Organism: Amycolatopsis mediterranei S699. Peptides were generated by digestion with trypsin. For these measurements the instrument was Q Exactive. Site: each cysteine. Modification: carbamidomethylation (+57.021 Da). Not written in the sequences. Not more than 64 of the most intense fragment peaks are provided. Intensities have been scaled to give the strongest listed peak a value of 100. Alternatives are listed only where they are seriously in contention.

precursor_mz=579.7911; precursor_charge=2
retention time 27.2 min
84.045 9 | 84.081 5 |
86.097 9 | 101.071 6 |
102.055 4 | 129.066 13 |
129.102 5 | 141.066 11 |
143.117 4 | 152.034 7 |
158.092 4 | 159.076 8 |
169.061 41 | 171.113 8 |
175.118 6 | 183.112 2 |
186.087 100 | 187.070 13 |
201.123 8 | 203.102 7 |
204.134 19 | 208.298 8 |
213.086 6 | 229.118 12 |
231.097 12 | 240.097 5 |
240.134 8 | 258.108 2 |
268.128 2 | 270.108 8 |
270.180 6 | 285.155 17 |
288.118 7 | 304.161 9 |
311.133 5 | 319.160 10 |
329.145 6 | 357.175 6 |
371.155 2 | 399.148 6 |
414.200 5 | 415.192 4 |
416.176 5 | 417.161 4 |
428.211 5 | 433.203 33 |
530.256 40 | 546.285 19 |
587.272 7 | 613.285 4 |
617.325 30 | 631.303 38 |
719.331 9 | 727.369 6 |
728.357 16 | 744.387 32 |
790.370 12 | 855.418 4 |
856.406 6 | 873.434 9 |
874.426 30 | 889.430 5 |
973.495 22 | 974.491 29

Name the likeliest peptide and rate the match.
GQVEQAINDGK
Confidence in the match: near certain

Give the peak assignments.
84.045 (imm E-H2O); 84.081 (imm K-NH3); 86.097 (imm L/I); 101.071 (imm Q); 102.055 (imm E); 129.102 (y1-H2O); 158.092 (a2); 169.061 (b2-NH3); 186.087 (b2); 201.123 (int(VE-CO)); 204.134 (y2); 229.118 (int(VE)); 240.097 (int(EQ-H2O)); 258.108 (int(EQ)); 268.128 (b3-NH3); 285.155 (b3); 311.133 (int(EQA-H2O)); 319.160 (y3); 329.145 (int(EQA)); 357.175 (int(QVE)); 414.200 (b4); 415.192 (y4-H2O); 416.176 (y4-NH3); 428.211 (int(VEQA)); 433.203 (y4); 546.285 (y5); 617.325 (y6); 727.369 (y7-H2O); 728.357 (y7-NH3); 874.426 (y8); 973.495 (y9)
Apparently also in the isolation window: GETELTPEER [z=2] - 175.118 (y1); 187.070 (b2); 288.118 (b3); 304.161 (y2); 417.161 (b4); 530.256 (y4); 631.303 (y5); 744.387 (y6); 873.434 (y7)